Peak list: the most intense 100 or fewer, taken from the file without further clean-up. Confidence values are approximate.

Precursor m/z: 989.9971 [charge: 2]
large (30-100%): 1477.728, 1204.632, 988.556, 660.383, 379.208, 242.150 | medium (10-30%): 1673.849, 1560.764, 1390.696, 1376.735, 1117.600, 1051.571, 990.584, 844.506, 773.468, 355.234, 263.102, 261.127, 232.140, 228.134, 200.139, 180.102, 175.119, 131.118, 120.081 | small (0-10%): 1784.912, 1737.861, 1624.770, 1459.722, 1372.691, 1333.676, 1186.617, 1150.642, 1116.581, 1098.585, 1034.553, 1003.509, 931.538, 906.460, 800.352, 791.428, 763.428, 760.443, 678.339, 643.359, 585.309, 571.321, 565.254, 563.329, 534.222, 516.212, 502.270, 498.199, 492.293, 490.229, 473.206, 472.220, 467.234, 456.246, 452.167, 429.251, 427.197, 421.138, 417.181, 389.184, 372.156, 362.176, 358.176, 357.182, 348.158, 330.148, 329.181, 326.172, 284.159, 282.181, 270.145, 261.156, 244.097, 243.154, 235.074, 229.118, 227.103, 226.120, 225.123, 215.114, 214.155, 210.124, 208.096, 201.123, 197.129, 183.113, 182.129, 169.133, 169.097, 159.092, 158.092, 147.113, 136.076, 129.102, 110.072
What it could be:
1. IQLM(+15.99)SGESEGSALPAIFGR - 99%
Elemental formula: C85H139N23O29S
Mass error: -1.7 ppm
Intensity explained: 61%
Bond coverage: 16 of 18
Residues whose order the peaks leave open: I1-Q2, E9-G10
Peak identities: F immonium 120.081 | y1-NH3 158.092 | int(PA) 169.097 | y1 175.119 | a2 214.155 | y2-NH3 215.114 | b2-NH3 225.123 | y2 232.140 | int(M(+15.99)S) 235.074 | b2 242.150 | b2 iso1 243.154 | int(LM(+15.99)) 261.127 | int(ALP) 282.181 | int(GSAL) 329.181 | int(LM(+15.99)S-H2O) 330.148 | int(LM(+15.99)S) 348.158 | b3 355.234 | y3 379.208 | int(QLM(+15.99)) 389.184 | int(M(+15.99)SGE) 421.138 | int(PAIF) 429.251 | y4 492.293 | b4 502.270 | y5 563.329 | y6-NH3 643.359 | y6 660.383 | y7 773.468 | y8 844.506 | y9 931.538 | y11 1117.600 | y12-H2O 1186.617 | y12 1204.632 | y13 1333.676 | y14-H2O 1372.691 | y14 1390.696 | y15-H2O 1459.722 | y15 1477.728 | y16-CH4SO 1560.764 | y16 1624.770 | y17-CH4SO 1673.849 | y17 1737.861

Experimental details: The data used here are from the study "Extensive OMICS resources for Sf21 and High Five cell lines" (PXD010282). The study's record names Spodoptera frugiperda and Trichoplusia ni. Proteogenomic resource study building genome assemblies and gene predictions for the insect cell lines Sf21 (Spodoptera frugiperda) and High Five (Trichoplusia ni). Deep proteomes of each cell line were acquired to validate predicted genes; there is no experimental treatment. Conditions of this sample: strain: Sf21; material: cells; extract: tryptic peptides, high pH reversed-phase prefractionated; method: MaxQuant Andromeda peak list, HCD FTMS. Digestion of the proteins employed trypsin. Fragments with a clear isotope pattern were recalculated as singly charged ions.